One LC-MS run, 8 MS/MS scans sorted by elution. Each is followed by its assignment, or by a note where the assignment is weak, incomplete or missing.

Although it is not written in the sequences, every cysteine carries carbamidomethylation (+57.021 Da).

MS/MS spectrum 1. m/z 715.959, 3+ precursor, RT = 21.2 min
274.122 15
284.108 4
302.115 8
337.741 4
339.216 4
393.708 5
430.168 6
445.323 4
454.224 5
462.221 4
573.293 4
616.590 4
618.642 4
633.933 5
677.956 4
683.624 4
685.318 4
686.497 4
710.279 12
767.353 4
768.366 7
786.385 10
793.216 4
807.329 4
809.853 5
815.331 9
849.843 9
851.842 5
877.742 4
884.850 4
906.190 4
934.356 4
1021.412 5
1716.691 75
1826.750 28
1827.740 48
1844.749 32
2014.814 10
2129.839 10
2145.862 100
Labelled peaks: 786.385 y6, 462.221 y7 2+ +H, 815.331 y11 2+, 1716.691 y12 +S, 1844.749 y13 +Q, 302.115 b2 +DW, 430.168 b3 +Q, 768.366 y6-H2O, 849.843 y12-H2O 2+, 1826.750 y13-H2O, 1827.740 y13-NH3, 284.108 b2-H2O, 274.122 a2, 710.279 precursor-NH3 3+, 2145.862 precursor
Putative IDs:
1. DWQSYY(ph)YHHPQDRDR (0.40)
2. DWQSY(ph)YYHHPQDRDR (0.30)
3. DWQSYYY(ph)HHPQDRDR (0.20)
Too few site-determining ions to place the modification firmly.
Measured neutral mass: 2144.855 Da

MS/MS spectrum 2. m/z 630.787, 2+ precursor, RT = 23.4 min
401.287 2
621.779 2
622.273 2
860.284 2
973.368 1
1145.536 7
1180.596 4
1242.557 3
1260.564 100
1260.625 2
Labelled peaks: 401.287 y3 +IIR, 1145.536 y8, 860.284 b6, 973.368 b7 +I, 621.779 precursor-H2O 2+, 622.273 precursor-NH3 2+, 1260.564 precursor
Putative IDs:
1. DREY(ph)TDIIR (0.85)
2. none of these (0.15)
Modified residues: phosphorylation on Y4
Measured neutral mass: 1259.559 Da

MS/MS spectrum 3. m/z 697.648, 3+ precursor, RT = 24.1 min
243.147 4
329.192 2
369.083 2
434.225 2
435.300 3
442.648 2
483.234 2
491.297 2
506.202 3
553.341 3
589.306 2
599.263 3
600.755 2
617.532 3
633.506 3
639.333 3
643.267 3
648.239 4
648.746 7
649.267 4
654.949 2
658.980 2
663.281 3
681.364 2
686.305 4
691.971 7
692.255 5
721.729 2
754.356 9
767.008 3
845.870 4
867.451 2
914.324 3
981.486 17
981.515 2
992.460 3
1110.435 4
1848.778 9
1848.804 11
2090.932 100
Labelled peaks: 639.333 y6, 754.356 y7 +D, 867.451 y8 +I, 434.225 y8 2+, 981.486 y9 +N, 589.306 y11 2+ +PV, 1848.804 y16, 654.949 y17 3+ +N, 243.147 b2 +KN, 914.324 b7, 506.202 b8 2+ +P, 1110.435 b9 +V, 691.971 precursor-NH3 3+, 2090.932 precursor
Putative IDs:
1. KNPDDY(ph)TPVNIDGAHAQR (0.85)
2. none of these (0.15)
Modified residues: phosphorylation on Y6
Measured neutral mass: 2089.922 Da

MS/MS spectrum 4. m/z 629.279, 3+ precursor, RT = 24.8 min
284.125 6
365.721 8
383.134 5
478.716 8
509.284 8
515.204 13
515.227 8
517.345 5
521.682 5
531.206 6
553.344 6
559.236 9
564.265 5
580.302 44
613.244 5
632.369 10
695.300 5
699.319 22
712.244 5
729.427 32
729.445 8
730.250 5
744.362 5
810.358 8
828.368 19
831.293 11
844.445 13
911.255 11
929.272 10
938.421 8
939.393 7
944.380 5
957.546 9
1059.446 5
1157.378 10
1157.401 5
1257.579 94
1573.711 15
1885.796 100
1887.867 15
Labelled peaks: 517.345 y4, 632.369 y5 +D, 729.427 y6 +P, 844.445 y7 +D, 957.546 y8 +L, 383.134 b3 +S(ph)KS, 929.272 b7, 521.682 b8 2+ +L, 1157.378 b9 +D, 730.250 b6-H3PO4, 831.293 b7-H3PO4, 911.255 b7-H2O, 944.380 b8-H3PO4, 1885.796 precursor
Putative IDs:
1. S(ph)KSDS(ph)YTLDPDTLRK (0.45)
2. S(ph)KS(ph)DSYTLDPDTLRK (0.20)
3. SKS(ph)DS(ph)YTLDPDTLRK (0.20)
4. S(ph)KSDSY(ph)TLDPDTLRK (0.05)
5. none of these (0.10)
Too few site-determining ions to place the modification firmly.
Measured neutral mass: 1884.815 Da

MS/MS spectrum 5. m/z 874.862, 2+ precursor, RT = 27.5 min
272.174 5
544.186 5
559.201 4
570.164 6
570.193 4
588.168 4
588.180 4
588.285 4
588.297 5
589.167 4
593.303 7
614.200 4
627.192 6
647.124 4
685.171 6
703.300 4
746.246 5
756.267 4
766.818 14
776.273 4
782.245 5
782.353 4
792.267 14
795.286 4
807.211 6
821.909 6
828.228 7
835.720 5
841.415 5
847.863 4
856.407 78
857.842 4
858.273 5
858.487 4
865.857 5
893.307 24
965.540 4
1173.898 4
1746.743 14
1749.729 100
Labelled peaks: 272.174 y2 +PR, 588.297 y5 +GQM, 856.407 y8 +PGN, 766.818 y13 2+, 588.168 b4, 792.267 b6 +GF, 893.307 b7 +T, 570.164 b4-H2O, 627.192 b5-H2O, 865.857 precursor-H2O 2+
Putative IDs:
1. ESQY(ph)GFTPGNGQMPR (0.90)
Modified residues: phosphorylation on Y4
Measured neutral mass: 1747.709 Da

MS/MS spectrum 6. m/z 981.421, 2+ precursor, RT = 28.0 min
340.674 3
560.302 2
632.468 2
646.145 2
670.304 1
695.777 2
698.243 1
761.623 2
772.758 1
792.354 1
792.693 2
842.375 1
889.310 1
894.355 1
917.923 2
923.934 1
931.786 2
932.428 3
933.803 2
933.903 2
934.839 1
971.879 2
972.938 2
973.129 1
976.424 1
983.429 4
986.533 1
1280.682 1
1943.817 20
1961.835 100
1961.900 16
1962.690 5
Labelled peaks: 792.354 y6, 698.243 b6, 894.355 b8 +PV, 932.428 precursor-H3PO4 2+, 1961.835 precursor
Putative IDs:
1. EASRSS(ph)PVEFECINEK (0.35)
2. EASRS(ph)SPVEFECINEK (0.10)
3. EAS(ph)RSSPVEFECINEK (0.10)
4. none of these (0.45)
Too few site-determining ions to place the modification firmly.
Measured neutral mass: 1960.827 Da

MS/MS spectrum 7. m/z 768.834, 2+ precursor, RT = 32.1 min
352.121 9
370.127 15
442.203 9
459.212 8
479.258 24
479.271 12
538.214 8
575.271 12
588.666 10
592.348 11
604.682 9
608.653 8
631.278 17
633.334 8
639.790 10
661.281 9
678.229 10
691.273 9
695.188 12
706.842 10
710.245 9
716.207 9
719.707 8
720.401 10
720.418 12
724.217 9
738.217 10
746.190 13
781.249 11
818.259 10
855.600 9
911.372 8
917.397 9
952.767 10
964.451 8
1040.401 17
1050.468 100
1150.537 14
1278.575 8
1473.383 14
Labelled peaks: 479.258 y4, 592.348 y5 +L, 720.401 y6 +Q, 1050.468 y8 +SY(ph), 575.271 y9 2+ +V, 1278.575 y10 +E, 639.790 y10 2+, 631.278 y10-NH3 2+, 370.127 b3-H2O, 1040.401 b8-H2O
Putative IDs:
1. EEEVSY(ph)QLAFNK (0.95)
Modified residues: phosphorylation on Y6
Measured neutral mass: 1535.653 Da

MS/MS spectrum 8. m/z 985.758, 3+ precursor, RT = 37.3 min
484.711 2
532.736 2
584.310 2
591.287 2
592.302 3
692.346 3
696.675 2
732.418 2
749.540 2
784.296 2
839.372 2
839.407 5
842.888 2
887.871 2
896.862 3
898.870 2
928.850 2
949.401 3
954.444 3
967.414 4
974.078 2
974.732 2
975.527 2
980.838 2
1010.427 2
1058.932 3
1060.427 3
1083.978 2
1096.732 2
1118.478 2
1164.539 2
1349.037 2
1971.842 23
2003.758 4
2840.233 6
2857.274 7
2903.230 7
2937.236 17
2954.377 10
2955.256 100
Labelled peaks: 591.287 y5, 692.346 y6 +T, 839.407 y7 +F, 896.862 y15 2+, 967.414 b8, 532.736 b9 2+ +P, 2003.758 b17, 1058.932 b18 2+ +L, 887.871 y15-H2O 2+, 1971.842 y17-NH3, 949.401 b8-H2O, 2955.256 precursor
Putative IDs:
1. EQHLSENEPVDTNS(ph)DNNLFTDTDLK (0.55)
2. EQHLSENEPVDT(ph)NSDNNLFTDTDLK (0.35)
Too few site-determining ions to place the modification firmly.
Measured neutral mass: 2954.252 Da

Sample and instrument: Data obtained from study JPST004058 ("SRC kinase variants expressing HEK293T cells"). Sample origin: Homo sapiens. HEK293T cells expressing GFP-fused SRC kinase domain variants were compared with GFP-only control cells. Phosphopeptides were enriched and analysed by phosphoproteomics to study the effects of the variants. Experimental condition: strain: HEK293T; material: cell lysate; extract: TiO2 phosphopeptide enrichment. Proteolysis was carried out with trypsin.